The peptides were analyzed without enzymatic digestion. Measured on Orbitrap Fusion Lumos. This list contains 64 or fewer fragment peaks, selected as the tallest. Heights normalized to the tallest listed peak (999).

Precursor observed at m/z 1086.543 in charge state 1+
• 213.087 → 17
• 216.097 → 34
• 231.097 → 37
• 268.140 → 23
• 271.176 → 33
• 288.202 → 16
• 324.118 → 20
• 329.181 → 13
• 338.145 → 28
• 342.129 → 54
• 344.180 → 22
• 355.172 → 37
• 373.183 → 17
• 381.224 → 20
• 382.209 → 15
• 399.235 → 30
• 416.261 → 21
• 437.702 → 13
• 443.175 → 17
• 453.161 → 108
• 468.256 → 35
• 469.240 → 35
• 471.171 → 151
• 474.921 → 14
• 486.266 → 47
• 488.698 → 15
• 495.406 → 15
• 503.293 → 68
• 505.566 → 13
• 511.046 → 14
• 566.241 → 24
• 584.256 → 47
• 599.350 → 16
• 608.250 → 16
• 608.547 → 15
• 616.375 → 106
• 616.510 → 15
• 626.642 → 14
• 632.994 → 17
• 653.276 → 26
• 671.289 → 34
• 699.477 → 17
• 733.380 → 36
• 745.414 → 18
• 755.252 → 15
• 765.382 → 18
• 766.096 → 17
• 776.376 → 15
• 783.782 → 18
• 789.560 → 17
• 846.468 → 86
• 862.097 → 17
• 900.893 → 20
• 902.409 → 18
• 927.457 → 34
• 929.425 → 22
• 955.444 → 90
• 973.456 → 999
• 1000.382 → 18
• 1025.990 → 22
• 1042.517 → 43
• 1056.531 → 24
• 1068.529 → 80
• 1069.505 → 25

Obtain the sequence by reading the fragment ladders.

Charge 1+ and m/z 1086.543 put the neutral mass of the precursor at 1085.536 Da.

The y ions, taken from the C-terminus, build up from water plus a proton (19.018):
y2 288.202: +269.184 = tentatively L/I + R, order unknown
y3 416.261: +128.059 = Q
y4 503.293: +87.032 = S
y5 616.375: +113.082 = L/I
y6 745.414: +129.039 = E
y7 846.468: +101.054 = T
From the final y ion to the full peptide (MH+): 240.07 = tentatively C + H, order unknown

b series, reading in from the N-terminus, initial value a proton (1.007):
b 342.129: +341.122 = an unresolved gap
b 471.171: +129.042 = E
b 584.256: +113.085 = L/I
b 671.289: +87.033 = S
b 955.444: +284.155 = tentatively Q + R, order unknown
Interval from the last b ion to the full peptide (MH+ less H2O): 113.09 = L/I

Between the cleavages of b 955.444 and y 288.202, by the precursor mass: 156.10 = R

Partial sequence: [240.07 Da]TELSQRL. Each L may be isoleucine.

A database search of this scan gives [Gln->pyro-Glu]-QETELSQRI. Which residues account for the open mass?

[Gln->pyro-Glu]-QE accounts for the 240.07 gap (calc. 240.075).
Calculated mass 1085.535 Da; observed 1085.536 Da.

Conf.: 99%
Identified fragments: 213.087 a2; 288.202 y2; 329.181 LSQ internal; 342.129 b3; 344.180 TEL internal; 416.261 y3; 443.175 a4; 453.161 b4-H2O; 471.171 b4; 486.266 y4-NH3; 503.293 y4; 566.241 b5-H2O; 584.256 b5; 599.350 y5-NH3; 616.375 y5; 653.276 b6-H2O; 671.289 b6; 745.414 y6; 846.468 y7; 927.457 a8; 955.444 b8; 1068.529 parent-H2O; 1069.505 parent-NH3